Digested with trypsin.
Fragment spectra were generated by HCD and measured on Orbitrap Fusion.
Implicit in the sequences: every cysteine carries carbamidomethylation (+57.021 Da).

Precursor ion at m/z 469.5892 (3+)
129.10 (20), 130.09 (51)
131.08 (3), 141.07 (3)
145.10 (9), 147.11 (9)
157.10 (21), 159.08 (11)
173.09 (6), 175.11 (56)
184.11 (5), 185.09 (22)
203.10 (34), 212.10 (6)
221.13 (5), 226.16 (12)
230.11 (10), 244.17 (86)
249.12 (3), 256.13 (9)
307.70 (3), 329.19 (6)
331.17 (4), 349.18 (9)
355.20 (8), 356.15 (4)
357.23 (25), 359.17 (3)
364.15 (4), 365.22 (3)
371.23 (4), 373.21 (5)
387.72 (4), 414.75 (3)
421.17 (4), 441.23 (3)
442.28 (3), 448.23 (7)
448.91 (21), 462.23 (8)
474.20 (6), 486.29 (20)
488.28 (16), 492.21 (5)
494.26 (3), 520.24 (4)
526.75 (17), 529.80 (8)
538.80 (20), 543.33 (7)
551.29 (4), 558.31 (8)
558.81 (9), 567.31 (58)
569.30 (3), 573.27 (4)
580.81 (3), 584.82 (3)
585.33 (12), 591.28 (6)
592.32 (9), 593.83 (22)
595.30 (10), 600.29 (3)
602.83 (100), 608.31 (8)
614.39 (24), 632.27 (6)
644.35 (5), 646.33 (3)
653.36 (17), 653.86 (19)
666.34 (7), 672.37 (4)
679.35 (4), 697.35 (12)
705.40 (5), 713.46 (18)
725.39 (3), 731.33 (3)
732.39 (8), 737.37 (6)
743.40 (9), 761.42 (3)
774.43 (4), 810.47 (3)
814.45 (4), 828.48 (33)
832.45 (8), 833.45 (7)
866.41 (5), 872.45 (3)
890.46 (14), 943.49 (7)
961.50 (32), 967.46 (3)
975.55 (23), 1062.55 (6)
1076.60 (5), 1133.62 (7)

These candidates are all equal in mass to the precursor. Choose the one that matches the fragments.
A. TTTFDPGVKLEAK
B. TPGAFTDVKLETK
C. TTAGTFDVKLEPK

Answer C: TTAGTFDVKLEPK. The matched b and y ions number 5 for A, 3 for B and 19 for C.

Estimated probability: 0.99
Peak identities: 129.10 [y1-H2O+], 130.09 [y1-NH3+], 131.08 [GT-CO internal], 141.07 [GT-H2O internal], 145.10 [TA-CO internal], 147.11 [y1+], 159.08 [GT internal], 173.09 [TA internal], 175.11 [a2+], 185.09 [b2-H2O+], 203.10 [b2+], 212.10 [TAG-H2O internal], 221.13 [TF-CO internal], 226.16 [y2-H2O+], 230.11 [TAG internal], 244.17 [y2+], 249.12 [TF internal], 256.13 [b3-H2O+], 307.70 [y5++], 355.20 [y3-H2O+], 357.23 [y6++], 364.15 [TFD internal], 371.23 [KLE internal], 373.21 [y3+], 414.75 [y7++], 421.17 [GTFD internal], 486.29 [y4+], 488.28 [y8++], 529.80 [y9-H2O++], 538.80 [y9++], 558.31 [y10-H2O++], 558.81 [y10-H2O++ iso1], 567.31 [y10++], 593.83 [y11-H2O++], 602.83 [y11++], 614.39 [y5+], 644.35 [y12-H2O++], 653.36 [y12++], 653.86 [y12++ iso1], 713.46 [y6+], 810.47 [y7-H2O+], 828.48 [y7+], 975.55 [y8+], 1076.60 [y9+], 1133.62 [y10+]
Likely interfering peptide: RYQFAAETIGPR, 3+, precursor 470.25. Ions: 329.19 [y3+], 442.28 [y4+], 448.23 [b3+], 543.33 [y5+], 595.30 [b4+], 666.34 [b5+], 672.37 [y6+], 737.37 [b6+], 743.40 [y7+], 814.45 [y8+], 866.41 [b7+], 967.46 [b8+]